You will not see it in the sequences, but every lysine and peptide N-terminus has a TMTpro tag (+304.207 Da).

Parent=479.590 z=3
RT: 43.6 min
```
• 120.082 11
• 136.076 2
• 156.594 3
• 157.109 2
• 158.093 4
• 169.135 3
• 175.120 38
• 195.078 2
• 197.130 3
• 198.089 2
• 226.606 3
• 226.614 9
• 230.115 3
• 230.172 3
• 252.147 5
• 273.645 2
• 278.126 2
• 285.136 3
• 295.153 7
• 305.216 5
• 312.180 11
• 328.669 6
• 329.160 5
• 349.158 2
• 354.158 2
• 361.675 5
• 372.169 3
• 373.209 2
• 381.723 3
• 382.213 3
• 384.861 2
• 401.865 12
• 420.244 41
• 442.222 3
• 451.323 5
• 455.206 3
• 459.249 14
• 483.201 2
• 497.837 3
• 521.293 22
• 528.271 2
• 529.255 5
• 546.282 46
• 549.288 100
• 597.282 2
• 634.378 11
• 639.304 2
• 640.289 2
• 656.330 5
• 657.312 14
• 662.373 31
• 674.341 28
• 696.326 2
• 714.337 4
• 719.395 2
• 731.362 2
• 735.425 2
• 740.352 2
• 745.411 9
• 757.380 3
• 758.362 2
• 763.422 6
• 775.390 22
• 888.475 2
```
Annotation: y1 = 175.120 | y2 = 312.180 | y2^2 = 156.594 | y3 = 459.249 | y4 = 546.282 | y4^2 = 273.645 | y5 = 674.341 | y6 = 775.390 | y7 = 888.475 | b1 = 420.244 | b2 = 549.288 | b3 = 662.373 | b4 = 763.422 | y1-18 = 157.109 | y1-17 = 158.093 | y2-17 = 295.153 | y3-17 = 442.222 | y4-18 = 528.271 | y4-17 = 529.255 | y5-18 = 656.330 | y5-17 = 657.312 | y5-18^2 = 328.669 | y5-17^2 = 329.160 | y6-18 = 757.380 | y6-17 = 758.362 | b4-18 = 745.411 | a2 = 521.293 | a3 = 634.378 | a4 = 735.425 | internal TQ = 230.115 | internal FH = 285.136 | internal SFH-18 = 354.158 | internal SFH = 372.169 | imm F = 120.082 | cleaved tag = 305.216
Interpretation: DELTQSFHR (firm)
Modified residues: only the fixed ones
Formula: C56[13C]7H98N16[15N]2O20
Calculated mass: 1435.7380 Da
Matched intensity: 84%
Backbone bonds with an ion: 8 of 8
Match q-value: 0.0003
Taxon: Mus musculus
Neutral mass: 1435.748 Da

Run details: The analysed material came from Mus musculus. Neocortex tissue fractions run on short gels, in-gel trypsin digestion, TMT 18-plex labelling, pooling, basic pH reverse phase fractionation, nano C18 LC-MS/MS (90 min gradient) in data-dependent HCD mode on an Orbitrap. Conditions of this sample: run type: fraction series; material: neocortex; fraction: basic pH fraction 54. The protein sample was treated with trypsin for digestion. Recorded with HCD fragmentation (instrument: Orbitrap Exploris 480).